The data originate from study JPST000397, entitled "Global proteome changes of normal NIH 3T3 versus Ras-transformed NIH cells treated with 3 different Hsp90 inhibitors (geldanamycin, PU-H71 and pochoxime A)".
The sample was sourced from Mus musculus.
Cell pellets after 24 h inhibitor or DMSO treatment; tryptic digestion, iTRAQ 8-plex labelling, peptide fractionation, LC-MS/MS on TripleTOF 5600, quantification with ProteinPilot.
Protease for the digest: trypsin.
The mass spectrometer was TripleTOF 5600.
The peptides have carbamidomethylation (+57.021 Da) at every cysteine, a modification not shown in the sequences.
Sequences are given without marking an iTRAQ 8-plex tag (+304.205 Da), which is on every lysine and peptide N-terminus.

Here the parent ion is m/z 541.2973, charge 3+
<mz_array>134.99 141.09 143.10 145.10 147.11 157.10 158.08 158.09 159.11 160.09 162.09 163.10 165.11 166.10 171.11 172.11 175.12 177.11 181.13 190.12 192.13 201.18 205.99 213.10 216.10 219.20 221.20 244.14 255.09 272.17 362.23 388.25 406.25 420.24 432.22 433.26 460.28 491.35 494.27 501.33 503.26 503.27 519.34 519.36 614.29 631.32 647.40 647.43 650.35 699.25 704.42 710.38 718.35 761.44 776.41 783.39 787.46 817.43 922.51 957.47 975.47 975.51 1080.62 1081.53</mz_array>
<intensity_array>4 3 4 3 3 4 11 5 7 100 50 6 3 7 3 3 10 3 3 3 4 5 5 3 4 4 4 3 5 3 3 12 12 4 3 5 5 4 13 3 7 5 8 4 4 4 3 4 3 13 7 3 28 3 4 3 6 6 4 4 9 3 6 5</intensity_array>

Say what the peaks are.
y1-NH3 158.09, y1 175.12, b1 406.25, y3 432.22, a2 491.35, b2-H2O 501.33, y4 503.26, b2 519.34, y5-NH3 614.29, y5 631.32, b3 647.40, b4 704.42, y6 718.35, b5-H2O 787.46, y7 817.43, y9-H2O 957.47, y9 975.47

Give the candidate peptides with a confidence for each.
- TLQGTVSQAQER (prob. 99%)

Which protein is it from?
Rab GTPase-binding effector protein 2 (Rabep2, Q91WG2), residues 332 to 343.

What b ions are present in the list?
b1, b2, b3 and b4.